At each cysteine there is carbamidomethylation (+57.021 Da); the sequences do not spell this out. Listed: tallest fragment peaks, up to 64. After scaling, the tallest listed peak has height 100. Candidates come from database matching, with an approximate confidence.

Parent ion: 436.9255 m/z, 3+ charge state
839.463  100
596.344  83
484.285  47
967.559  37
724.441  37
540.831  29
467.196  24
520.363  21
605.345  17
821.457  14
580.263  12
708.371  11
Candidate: VELKDGFFILK
P(correct): 0.99
Mods: none | Measured neutral mass: 1307.755 Da
What each peak is:
839.463  100 <y7>
596.344  83 <y10-H2O^2+>
484.285  47 <y8^2+>
967.559  37 <y8>
724.441  37 <y6>
540.831  29 <y9^2+>
467.196  24 <internal DGFF>
520.363  21 <unassigned>
605.345  17 <y10^2+>
821.457  14 <y7-H2O>
580.263  12 <unassigned>
708.371  11 <unassigned>

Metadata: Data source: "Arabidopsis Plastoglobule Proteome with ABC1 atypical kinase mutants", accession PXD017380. The sample comes from Arabidopsis thaliana. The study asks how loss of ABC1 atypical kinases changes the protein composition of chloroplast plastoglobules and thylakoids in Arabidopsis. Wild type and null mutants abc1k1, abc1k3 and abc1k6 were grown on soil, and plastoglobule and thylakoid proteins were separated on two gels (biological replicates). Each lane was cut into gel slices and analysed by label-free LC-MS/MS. The sample: strain: Col-0; time: 2.5 weeks growth; medium: soil, 16 hour photoperiod. Enzymatic digestion was performed using trypsin. Data were collected on Q Exactive.